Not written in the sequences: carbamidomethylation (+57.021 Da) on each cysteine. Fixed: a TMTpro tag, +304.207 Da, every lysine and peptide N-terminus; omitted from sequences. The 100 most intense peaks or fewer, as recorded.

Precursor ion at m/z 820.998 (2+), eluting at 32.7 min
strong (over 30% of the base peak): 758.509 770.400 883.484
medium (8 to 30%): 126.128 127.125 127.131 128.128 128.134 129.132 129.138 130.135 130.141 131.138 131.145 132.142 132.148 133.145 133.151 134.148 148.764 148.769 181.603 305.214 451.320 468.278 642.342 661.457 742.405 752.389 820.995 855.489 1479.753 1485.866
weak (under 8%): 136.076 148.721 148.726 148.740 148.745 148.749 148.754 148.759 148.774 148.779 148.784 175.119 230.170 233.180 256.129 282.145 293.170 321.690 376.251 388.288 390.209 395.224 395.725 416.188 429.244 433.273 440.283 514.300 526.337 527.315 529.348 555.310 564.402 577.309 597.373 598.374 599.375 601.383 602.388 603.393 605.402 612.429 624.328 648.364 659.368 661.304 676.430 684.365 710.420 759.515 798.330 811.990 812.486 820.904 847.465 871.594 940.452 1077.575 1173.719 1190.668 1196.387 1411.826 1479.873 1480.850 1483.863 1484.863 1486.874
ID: YSSQLPPLK 0.99
Modifications: only the fixed ones
Formula: C64[13C]14H127N13[15N]4O20
Organism: Mus musculus
Interpreted peaks: 758.509 = y4, 770.400 = b4, 883.484 = b5, 820.995 = parent++, 129.132 = reporter, 128.134 = reporter, 128.128 = reporter, 451.320 = y1, 132.142 = reporter, 134.148 = reporter, 132.148 = reporter, 127.125 = reporter, 127.131 = reporter, 130.135 = reporter, 129.138 = reporter, 133.145 = reporter, 131.138 = reporter, 133.151 = reporter, 131.145 = reporter, 661.457 = y3, 130.141 = reporter, 126.128 = reporter, 855.489 = a5, 468.278 = b1, 742.405 = a4, 752.389 = b4-H2O, 642.342 = b3, 305.214 = cleaved tag, 555.310 = b2, 871.594 = y5, 440.283 = a1, 564.402 = y2, 812.486 = parent-NH3++, 136.076 = imm. Y, 527.315 = a2, 1190.668 = b8, 624.328 = b3-H2O, 759.515 = y4 13C, 1173.719 = y8, 811.990 = parent-H2O++

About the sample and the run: Organism of origin: Mus musculus. Experimental condition: multiplex: pooled TMTpro-16plex channels of mixed experimental conditions. Digestion enzyme: trypsin. Peptides were fragmented with HCD and the spectra were recorded on Orbitrap Eclipse.